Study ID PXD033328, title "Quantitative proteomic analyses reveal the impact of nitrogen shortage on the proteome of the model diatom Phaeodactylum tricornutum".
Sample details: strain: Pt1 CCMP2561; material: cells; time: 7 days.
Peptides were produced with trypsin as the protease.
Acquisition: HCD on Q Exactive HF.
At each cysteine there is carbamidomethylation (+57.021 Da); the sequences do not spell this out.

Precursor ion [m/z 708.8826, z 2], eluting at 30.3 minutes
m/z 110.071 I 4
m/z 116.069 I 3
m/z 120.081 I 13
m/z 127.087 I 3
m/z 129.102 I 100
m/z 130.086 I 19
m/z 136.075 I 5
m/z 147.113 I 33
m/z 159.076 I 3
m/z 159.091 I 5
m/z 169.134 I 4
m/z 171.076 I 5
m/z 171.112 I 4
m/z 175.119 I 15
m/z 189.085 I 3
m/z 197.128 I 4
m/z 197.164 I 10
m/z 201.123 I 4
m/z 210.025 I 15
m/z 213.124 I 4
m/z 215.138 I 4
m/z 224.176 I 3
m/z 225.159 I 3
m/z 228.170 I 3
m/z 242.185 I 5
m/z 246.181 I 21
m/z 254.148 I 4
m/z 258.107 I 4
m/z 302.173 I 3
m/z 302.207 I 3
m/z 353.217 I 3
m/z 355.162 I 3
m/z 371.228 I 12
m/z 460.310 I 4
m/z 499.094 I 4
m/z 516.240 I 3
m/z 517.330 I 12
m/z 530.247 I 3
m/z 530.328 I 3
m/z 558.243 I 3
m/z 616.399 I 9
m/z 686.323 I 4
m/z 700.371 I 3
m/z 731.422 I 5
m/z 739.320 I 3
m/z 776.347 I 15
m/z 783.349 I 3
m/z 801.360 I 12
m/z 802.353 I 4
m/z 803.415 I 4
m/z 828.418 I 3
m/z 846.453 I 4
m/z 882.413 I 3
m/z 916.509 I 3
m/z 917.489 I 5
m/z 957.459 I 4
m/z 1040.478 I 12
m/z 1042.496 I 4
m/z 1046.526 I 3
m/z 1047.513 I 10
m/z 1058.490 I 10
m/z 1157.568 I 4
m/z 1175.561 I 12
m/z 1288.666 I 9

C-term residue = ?
K, lysine.

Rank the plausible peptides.
KLEEADDVGTIVK
How sure: 99%
Alternative assignments: none in contention

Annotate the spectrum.
y1-H2O = 129.102 | y1-NH3 = 130.086 | y1 = 147.113 | internal GT = 159.076 | internal TI-H2O = 197.128 | internal TI = 215.138 | b2-H2O = 224.176 | b2-NH3 = 225.159 | y2-H2O = 228.170 | b2 = 242.185 | y2 = 246.181 | b3-H2O = 353.217 | b3 = 371.228 | y4 = 460.310 | y5 = 517.330 | y6 = 616.399 | b6 = 686.323 | precursor-NH3(2+) = 700.371 | y7 = 731.422 | b7-H2O = 783.349 | b7 = 801.360 | y8 = 846.453 | b8-H2O = 882.413 | y9 = 917.489 | b9 = 957.459 | b10-H2O = 1040.478 | y10 = 1046.526 | b10 = 1058.490 | y11-H2O = 1157.568 | y11 = 1175.561 | y12 = 1288.666

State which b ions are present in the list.
b2, b3, b6, b7, b9 and b10.

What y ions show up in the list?
y1, y2, y4, y5, y6, y7, y8, y9, y10, y11 and y12.

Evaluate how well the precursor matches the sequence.
From the calculated m/z, 708.8827, an error of -0.1 ppm follows.